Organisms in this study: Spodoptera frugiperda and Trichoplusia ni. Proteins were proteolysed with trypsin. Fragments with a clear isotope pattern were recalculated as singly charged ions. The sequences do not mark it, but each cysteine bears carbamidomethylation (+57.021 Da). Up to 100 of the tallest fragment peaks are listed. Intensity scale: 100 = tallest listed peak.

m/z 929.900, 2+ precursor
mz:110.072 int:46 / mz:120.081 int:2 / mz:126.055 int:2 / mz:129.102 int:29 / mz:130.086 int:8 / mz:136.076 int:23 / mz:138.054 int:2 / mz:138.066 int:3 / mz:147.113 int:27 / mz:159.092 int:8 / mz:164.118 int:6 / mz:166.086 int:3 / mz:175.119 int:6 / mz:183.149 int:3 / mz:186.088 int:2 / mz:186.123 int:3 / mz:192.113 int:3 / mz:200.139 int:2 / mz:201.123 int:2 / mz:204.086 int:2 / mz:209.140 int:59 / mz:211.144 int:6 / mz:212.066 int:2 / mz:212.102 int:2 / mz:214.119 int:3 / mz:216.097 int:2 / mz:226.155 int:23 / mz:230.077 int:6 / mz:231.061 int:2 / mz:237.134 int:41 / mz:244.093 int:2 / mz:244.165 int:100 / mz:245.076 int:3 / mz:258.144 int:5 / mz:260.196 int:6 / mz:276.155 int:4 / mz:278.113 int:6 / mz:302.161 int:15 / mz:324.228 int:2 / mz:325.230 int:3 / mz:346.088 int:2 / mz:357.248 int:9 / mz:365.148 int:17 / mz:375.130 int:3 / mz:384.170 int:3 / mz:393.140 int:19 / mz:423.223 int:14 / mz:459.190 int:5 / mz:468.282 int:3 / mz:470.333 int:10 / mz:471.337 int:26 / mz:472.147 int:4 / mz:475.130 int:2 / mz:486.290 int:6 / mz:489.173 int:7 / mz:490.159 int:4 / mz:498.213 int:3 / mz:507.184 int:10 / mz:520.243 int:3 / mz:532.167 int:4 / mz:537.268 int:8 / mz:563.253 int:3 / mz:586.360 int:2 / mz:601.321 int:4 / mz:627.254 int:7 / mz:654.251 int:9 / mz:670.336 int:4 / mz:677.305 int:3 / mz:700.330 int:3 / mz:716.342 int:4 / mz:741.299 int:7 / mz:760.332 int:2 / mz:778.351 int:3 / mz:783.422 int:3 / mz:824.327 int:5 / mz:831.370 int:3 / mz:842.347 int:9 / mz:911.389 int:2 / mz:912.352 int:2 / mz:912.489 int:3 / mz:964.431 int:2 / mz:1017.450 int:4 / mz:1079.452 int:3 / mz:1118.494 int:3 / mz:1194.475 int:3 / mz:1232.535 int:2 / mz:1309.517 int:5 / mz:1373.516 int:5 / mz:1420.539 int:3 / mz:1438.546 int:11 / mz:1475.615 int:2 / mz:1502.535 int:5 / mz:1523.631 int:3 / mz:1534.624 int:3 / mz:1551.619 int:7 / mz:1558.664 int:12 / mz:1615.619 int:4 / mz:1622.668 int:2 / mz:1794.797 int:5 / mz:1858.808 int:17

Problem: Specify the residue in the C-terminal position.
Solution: K (lysine).

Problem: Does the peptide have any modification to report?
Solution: Yes, specifically oxidation on M3.

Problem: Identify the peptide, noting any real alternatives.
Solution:
1. HVM(ox)NENTWDDDELPK [confident, 99%]

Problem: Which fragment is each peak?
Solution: 110.072 immonium H, 129.102 y1-H2O, 130.086 y1-NH3, 147.113 y1, 159.092 immonium W, 183.149 int LP-CO, 209.140 a2, 211.144 int LP, 216.097 int NT, 226.155 y2-H2O, 231.061 int DD, 237.134 b2, 244.093 int NE, 244.165 y2, 245.076 int DE, 346.088 int DDD, 357.248 y3, 384.170 b3, 468.282 y4-H2O, 475.130 int DDDE, 486.290 y4, 498.213 b4, 532.167 int WDDD, 563.253 b5-CH4SO, 601.321 y5, 627.254 b5, 716.342 y6, 741.299 b6, 778.351 b7-CH4SO, 824.327 b7-H2O, 831.370 y7, 842.347 b7, 964.431 b8-CH4SO, 1017.450 y8, 1079.452 b9-CH4SO, 1118.494 y9, 1194.475 b10-CH4SO, 1232.535 y10, 1373.516 b11, 1438.546 b12-CH4SO, 1475.615 y12, 1502.535 b12, 1558.664 y13-CH4SO, 1615.619 b13, 1622.668 y13

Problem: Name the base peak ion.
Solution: That peak, m/z 244.165, is y2: the last 2 residues (PK), charge 1+.

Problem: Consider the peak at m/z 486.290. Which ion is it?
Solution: m/z 486.290 is assigned as y4, that is, the last 4 residues (ELPK), charge 1+.

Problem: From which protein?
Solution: Probable RNA-binding protein EIF1AD (LOC118271095, A0A9R0ELB9, Spodoptera frugiperda), residues 9 to 23 (other genes whose proteins hold it: 1).